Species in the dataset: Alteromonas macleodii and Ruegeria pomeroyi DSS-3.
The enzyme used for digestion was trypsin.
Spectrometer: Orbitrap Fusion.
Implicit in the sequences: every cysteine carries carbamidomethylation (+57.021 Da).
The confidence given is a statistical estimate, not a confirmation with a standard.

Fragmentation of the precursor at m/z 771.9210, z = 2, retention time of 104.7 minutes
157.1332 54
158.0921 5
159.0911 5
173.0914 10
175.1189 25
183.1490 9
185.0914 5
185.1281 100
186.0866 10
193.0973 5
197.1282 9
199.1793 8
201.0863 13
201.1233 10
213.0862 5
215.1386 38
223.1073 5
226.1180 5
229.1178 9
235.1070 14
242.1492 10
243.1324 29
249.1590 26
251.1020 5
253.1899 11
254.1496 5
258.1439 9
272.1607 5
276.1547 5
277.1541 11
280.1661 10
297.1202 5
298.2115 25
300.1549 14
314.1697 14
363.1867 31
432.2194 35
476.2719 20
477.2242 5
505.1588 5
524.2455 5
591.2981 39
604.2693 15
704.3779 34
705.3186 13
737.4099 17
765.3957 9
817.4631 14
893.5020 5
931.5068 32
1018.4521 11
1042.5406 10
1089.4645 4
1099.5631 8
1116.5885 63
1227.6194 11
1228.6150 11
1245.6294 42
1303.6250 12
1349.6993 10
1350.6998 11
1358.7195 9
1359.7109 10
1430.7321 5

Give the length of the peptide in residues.
It contains 14 residues.

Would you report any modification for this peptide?
No modification to report.

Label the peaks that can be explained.
* 276.15 = y2 +EK
* 363.19 = y3 +S
* 476.27 = y4 +L
* 591.30 = y5 +D
* 704.38 = y6 +L
* 817.46 = y7 +L
* 931.51 = y8 +N
* 1116.59 = y10 +GQ
* 1245.63 = y11 +E
* 1358.72 = y12 +L
* 185.13 = b2 +IA
* 298.21 = b3 +L
* 258.14 = y2-H2O
* 1042.54 = y9-NH3
* 1099.56 = y10-NH3
* 1227.62 = y11-H2O
* 157.13 = a2
* 158.09 = internal GQ-CO
* 186.09 = internal GQ
* 201.12 = internal LS
* 215.14 = internal LE-CO
* 229.12 = internal LD
* 243.13 = internal LE
* 300.15 = internal LEG
* 314.17 = internal ALE
* 1228.62 = y11-H2O M+1

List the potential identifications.
1. IALEGQNLLDLSEK, 99%

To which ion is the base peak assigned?
Identity of m/z 185.1281: b2 - the first 2 residues (IA), charge 1+.